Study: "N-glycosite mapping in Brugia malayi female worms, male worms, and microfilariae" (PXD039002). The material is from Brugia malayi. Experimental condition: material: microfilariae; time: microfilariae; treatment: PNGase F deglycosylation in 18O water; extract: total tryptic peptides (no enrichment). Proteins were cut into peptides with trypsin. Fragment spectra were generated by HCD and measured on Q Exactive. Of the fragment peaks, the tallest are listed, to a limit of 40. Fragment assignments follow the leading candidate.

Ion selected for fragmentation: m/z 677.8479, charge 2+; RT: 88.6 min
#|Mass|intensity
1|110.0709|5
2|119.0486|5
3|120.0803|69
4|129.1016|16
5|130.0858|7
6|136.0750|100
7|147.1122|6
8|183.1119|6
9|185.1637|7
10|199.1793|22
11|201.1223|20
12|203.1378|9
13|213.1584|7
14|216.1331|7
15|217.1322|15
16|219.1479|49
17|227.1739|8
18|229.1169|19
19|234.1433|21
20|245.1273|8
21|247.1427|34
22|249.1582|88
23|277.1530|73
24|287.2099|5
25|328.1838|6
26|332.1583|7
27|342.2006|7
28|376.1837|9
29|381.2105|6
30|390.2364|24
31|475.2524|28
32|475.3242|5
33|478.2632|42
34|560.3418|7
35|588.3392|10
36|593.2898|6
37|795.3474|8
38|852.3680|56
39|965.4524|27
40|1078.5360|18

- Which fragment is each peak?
  imm F 120.08
y1-H2O+ 129.10
y1-NH3+ 130.09
imm Y 136.08
y1+ 147.11
int. LL-CO 199.18
y2-H2O+ 216.13
int. PF-CO 217.13
int. LL 227.17
y2+ 234.14
int. PF 245.13
a2+ 249.16
b2+ 277.15
int. PFS 332.16
y3+ 381.21
b3+ 390.24
y4+ 478.26
b5+ 560.34
y5+ 593.29
y7+ 795.35
y8+ 852.37
y9+ 965.45
y10+ 1078.54

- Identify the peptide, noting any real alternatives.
  YLLIGSDDPFSK
Match probability: 99%

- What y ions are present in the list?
  y1, y2, y3, y4, y5, y7, y8, y9 and y10.

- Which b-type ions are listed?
  b2, b3 and b5.

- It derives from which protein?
  Bm2843 (Bm2843, A0A0H5RZ49), residues 180 to 191.

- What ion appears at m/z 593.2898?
  m/z 593.2898 represents y5+, namely the last 5 residues (DPFSK), charge 1+.